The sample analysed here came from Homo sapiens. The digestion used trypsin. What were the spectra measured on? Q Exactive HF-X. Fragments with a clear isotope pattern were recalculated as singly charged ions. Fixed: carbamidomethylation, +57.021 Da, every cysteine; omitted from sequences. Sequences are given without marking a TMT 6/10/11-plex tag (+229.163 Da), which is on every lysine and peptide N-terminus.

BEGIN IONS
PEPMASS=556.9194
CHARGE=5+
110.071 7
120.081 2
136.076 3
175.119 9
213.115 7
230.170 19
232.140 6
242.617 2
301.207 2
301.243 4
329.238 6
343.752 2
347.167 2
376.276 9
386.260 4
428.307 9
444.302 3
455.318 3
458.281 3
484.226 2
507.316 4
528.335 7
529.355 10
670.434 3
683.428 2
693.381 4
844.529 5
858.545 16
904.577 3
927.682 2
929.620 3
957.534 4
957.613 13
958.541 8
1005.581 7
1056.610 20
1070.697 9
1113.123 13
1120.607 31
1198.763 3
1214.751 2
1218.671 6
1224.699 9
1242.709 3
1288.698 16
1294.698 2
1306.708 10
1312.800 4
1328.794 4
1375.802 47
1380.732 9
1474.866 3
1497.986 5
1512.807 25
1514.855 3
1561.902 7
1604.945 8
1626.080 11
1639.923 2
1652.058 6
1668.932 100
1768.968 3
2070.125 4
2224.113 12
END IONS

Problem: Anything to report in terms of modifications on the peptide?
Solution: Yes, as follows: oxidation on M5.

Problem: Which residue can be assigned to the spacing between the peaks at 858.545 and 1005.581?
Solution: A residue mass of 147.035, that of methionine (M) with oxidation, matches the observed gap of 147.036.

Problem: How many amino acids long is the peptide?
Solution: The peptide has 17 residues.

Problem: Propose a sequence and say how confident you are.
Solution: {"VKGDM[Oxidation]DVSVPKVEGEMK": 0.99}

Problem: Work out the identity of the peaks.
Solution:
ion	m/z
tag ion	230.170
a1	301.243
b1	329.238
b2++	343.752
y1	376.276
y2	507.316
internal PKVE	683.428
y4	693.381
b4	858.545
b5	1005.581
b6-CH4SO	1056.610
b6	1120.607
b8-CH4SO	1242.709
b8-H2O	1288.698
b8	1306.708
y8	1375.802
y9	1474.866
y10	1561.902

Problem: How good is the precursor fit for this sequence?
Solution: theoretical_mz=556.9200; error=-1.0 ppm.

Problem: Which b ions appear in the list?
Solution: b1, b2, b4, b5, b6 and b8.